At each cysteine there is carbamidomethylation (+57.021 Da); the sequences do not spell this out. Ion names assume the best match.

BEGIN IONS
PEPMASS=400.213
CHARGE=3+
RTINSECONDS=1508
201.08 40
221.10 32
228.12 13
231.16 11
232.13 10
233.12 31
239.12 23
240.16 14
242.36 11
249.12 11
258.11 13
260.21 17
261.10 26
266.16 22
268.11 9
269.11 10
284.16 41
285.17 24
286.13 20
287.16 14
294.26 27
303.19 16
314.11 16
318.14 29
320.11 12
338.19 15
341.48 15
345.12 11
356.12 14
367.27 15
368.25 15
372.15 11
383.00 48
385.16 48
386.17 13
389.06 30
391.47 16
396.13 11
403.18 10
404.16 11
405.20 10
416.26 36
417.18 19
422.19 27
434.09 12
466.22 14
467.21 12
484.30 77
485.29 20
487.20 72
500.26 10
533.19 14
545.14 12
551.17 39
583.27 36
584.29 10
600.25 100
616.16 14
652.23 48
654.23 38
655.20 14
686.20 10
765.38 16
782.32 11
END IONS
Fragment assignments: 284.16 = y2 +HK, 385.16 = y3 +T, 484.30 = y4 +V, 583.27 = y5 +V, 261.10 = b2 +ME, 318.14 = b3 +G, 545.14 = b5 +VQ, 266.16 = y2-H2O, 233.12 = a2, 386.17 = y3 M+1, 485.29 = y4 M+1, 584.29 = y5 M+1
Best candidate: MEGVQAVVTHK
Reliability: high
Calculated monoisotopic mass: 1197.6176 Da; Explained intensity: 25%; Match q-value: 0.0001; Protein's organism: Bacillus subtilis; Precursor neutral mass: 1197.617 Da

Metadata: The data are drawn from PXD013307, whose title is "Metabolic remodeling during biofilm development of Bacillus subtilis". The sample under study is from Bacillus subtilis subsp. subtilis NCIB 3610 = ATCC 6051 = DSM 10. Recorded for this sample: strain: NCIB 3610; material: pellicle biofilm cells; time: 32 h. The digesting enzyme was trypsin. Frag. method: HCD. Fragment m/z values are accurate only to about 0.5.